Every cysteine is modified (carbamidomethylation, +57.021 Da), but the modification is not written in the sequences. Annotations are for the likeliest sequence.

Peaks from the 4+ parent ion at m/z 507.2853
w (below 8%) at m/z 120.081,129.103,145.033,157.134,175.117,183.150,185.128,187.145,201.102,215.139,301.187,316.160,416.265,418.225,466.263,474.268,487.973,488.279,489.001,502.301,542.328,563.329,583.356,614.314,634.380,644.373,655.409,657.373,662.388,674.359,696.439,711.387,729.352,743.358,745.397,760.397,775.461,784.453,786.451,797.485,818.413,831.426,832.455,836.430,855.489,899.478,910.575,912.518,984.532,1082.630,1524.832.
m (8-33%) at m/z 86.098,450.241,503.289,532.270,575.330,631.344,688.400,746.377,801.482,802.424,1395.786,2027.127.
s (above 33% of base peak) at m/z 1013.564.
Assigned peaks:
| m/z | ion |
|---|---|
| 418.225 | y4 |
| 532.270 | y5 +N |
| 631.344 | y6 +V |
| 760.397 | y7 +E |
| 831.426 | y8 +A |
| 185.128 | b2 +AI |
| 912.518 | b8 |
| 1395.786 | b13 |
| 129.103 | y1-H2O |
| 201.102 | y4-NH3(2+) |
| 614.314 | y6-NH3 |
| 743.358 | y7-NH3 |
| 855.489 | y16-H2O(2+) |
| 157.134 | a2 |
| 1013.564 | prec(2+) |
| 86.098 | immonium L/I |
Top candidate: AINLEDKKAIVAEVNEAAK
P(correct): 0.90
PTMs: none
Chemical formula: C88H152N24O30
Share of listed intensity explained: 51%
Bond coverage: 7 of 18
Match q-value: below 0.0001
From protein: Large ribosomal subunit protein uL10 (rplJ, Q3K5X9)
Organism: Pseudomonas fluorescens
Precursor neutral mass: 2025.112 Da

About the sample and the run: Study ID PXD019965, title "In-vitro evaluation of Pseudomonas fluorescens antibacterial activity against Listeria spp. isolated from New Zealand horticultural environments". Sample origin: Pseudomonas fluorescens. The sample: material: cells; medium: BHI broth; time: 24 h growth; extract: whole-cell lysate, tryptic digest. Proteolysis was carried out with trypsin. The peptides were measured on TripleTOF 6600.